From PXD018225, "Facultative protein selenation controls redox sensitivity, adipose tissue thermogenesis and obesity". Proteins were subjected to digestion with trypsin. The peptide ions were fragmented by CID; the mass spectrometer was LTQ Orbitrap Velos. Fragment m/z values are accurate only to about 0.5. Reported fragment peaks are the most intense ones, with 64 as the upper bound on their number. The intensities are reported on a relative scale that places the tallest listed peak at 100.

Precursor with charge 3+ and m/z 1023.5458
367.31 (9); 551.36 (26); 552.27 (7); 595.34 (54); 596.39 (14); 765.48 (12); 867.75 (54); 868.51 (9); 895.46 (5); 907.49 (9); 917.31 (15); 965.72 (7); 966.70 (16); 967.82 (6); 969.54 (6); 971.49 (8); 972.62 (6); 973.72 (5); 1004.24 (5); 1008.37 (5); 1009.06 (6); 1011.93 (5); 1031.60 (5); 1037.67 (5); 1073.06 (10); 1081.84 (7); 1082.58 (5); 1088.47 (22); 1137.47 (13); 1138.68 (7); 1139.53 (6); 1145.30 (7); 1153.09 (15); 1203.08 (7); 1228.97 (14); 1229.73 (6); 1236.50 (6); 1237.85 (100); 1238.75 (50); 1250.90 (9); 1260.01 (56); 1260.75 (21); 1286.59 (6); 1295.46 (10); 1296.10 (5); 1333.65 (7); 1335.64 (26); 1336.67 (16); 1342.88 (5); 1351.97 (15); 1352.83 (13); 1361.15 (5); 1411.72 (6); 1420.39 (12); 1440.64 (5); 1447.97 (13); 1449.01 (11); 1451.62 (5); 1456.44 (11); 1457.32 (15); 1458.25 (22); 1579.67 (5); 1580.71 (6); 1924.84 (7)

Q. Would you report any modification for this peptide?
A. Yes, the peptide is modified: a TMT 6/10/11-plex tag on the N-terminus and a TMT 6/10/11-plex tag on K9.

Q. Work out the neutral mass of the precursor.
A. Neutral mass = 3 × (m/z − 1.00728) = 3067.616 Da.

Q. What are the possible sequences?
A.
* [TMT6plex]-HLDGIEHTK[TMT6plex]EDVVTEQIDFSAAR [0.99]

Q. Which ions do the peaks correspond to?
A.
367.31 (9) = b1; 551.36 (26) = y5; 552.27 (7) = y5 M+1; 595.34 (54) = b3; 596.39 (14) = b3 M+1; 765.48 (12) = b5; 867.75 (54) = b11++; 868.51 (9) = ?; 895.46 (5) = ?; 907.49 (9) = y8; 917.31 (15) = b12++; 965.72 (7) = ?; 966.70 (16) = b13++; 967.82 (6) = ?; 969.54 (6) = ?; 971.49 (8) = ?; 972.62 (6) = ?; 973.72 (5) = ?; 1004.24 (5) = ?; 1008.37 (5) = ?; 1009.06 (6) = ?; 1011.93 (5) = ?; 1031.60 (5) = b7; 1037.67 (5) = ?; 1073.06 (10) = b15-NH3++ or b15-H2O++; 1081.84 (7) = b15++; 1082.58 (5) = ?; 1088.47 (22) = y17++; 1137.47 (13) = y10; 1138.68 (7) = ?; 1139.53 (6) = ?; 1145.30 (7) = ?; 1153.09 (15) = ?; 1203.08 (7) = ?; 1228.97 (14) = ?; 1229.73 (6) = ?; 1236.50 (6) = y11; 1237.85 (100) = y20++; 1238.75 (50) = ?; 1250.90 (9) = b18-H2O++; 1260.01 (56) = b18++; 1260.75 (21) = ?; 1286.59 (6) = ?; 1295.46 (10) = y21++; 1296.10 (5) = ?; 1333.65 (7) = b19++; 1335.64 (26) = y12; 1336.67 (16) = y12 M+1; 1342.88 (5) = y22-H2O++; 1351.97 (15) = y22++; 1352.83 (13) = ?; 1361.15 (5) = ?; 1411.72 (6) = ?; 1420.39 (12) = ?; 1440.64 (5) = ?; 1447.97 (13) = b22++; 1449.01 (11) = ?; 1451.62 (5) = ?; 1456.44 (11) = ?; 1457.32 (15) = ?; 1458.25 (22) = ?; 1579.67 (5) = y14; 1580.71 (6) = y14 M+1; 1924.84 (7) = ?

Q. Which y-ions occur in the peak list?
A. y5, y8, y10, y11, y12, y14, y17, y20, y21 and y22.

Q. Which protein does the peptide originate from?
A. PALM2-AKAP2 fusion protein (Pakap, O54931), residues 522 to 544.

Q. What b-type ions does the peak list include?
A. b1, b3, b5, b7, b11, b12, b13, b15, b18, b19 and b22.